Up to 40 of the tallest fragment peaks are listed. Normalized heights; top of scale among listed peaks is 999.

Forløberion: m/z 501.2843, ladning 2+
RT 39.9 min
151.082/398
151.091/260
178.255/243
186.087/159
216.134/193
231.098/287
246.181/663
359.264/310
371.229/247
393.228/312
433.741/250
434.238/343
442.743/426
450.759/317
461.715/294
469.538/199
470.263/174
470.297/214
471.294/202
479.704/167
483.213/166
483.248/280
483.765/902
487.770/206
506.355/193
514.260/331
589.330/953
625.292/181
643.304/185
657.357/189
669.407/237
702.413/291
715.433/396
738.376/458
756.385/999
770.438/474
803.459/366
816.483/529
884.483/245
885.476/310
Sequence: GQTQVEIKV - medium / DLREEIKV - very low
Peak assignments for the first candidate:
b2+ 186.087
y2+ 246.181
y3+ 359.264
int. EIK 371.229
b8-H2O++ 433.741
b8++ 442.743
int. QVEI 470.263
y4-H2O+ 470.297
b5+ 514.260
b6-H2O+ 625.292
b6+ 643.304
y6+ 715.433
b7-H2O+ 738.376
b7+ 756.385
y7+ 816.483
b8+ 884.483

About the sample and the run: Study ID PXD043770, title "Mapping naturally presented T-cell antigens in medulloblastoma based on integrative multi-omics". The sample comes from Homo sapiens. Sample details: material: brain tumor tissue; clinical group: medulloblastoma; extract: HLA class I immunoprecipitation (W6/32). Undigested sample; no protease applied. The instrument in this experiment was Orbitrap Fusion Lumos; ions were fragmented by CID.